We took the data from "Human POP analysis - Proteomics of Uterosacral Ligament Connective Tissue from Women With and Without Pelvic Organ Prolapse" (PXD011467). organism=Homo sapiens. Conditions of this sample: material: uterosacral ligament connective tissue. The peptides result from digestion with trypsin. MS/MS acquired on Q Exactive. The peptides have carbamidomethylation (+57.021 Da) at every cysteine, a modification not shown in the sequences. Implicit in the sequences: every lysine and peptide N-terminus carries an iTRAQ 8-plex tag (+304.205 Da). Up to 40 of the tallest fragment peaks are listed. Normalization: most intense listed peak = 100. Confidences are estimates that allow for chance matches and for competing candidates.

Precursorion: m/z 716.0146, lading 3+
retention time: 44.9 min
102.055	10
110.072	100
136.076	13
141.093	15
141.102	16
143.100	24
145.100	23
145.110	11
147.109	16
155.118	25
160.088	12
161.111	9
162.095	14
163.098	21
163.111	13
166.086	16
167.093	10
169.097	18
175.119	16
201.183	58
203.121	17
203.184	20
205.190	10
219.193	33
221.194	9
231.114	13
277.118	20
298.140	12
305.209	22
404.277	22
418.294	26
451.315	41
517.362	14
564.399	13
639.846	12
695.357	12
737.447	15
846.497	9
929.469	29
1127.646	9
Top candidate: VSGQGLHEGHTFEPAEF
ID confidence: 50%
Peak annotations:
102.055	10 [immonium E]
110.072	100 [immonium H]
136.076	13 [?]
141.093	15 [?]
141.102	16 [?]
143.100	24 [?]
145.100	23 [?]
145.110	11 [?]
147.109	16 [?]
155.118	25 [?]
160.088	12 [?]
161.111	9 [?]
162.095	14 [?]
163.098	21 [?]
163.111	13 [?]
166.086	16 [y1]
167.093	10 [?]
169.097	18 [?]
175.119	16 [?]
201.183	58 [?]
203.121	17 [?]
203.184	20 [?]
205.190	10 [?]
219.193	33 [?]
221.194	9 [?]
231.114	13 [?]
277.118	20 [y2-H2O]
298.140	12 [EPA internal]
305.209	22 [?]
404.277	22 [b1]
418.294	26 [?]
451.315	41 [?]
517.362	14 [?]
564.399	13 [?]
639.846	12 [?]
695.357	12 [b11-H2O++]
737.447	15 [?]
846.497	9 [b6]
929.469	29 [?]
1127.646	9 [?]